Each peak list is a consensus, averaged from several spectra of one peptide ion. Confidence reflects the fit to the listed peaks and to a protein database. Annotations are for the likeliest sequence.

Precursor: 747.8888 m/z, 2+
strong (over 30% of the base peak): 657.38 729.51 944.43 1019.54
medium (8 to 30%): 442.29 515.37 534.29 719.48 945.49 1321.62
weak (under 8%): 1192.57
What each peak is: b8 (1019.54) | y5-18 (515.37) | b3-17 (442.29) | b7-18 (944.43)
Proposed sequence: (itraq4)-NTVEC(cam)ITGTISR [60%]

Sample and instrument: The sample under study is from Arabidopsis thaliana. The method of fragmentation was CID. Expect fragment mass errors of up to 0.5 m/z.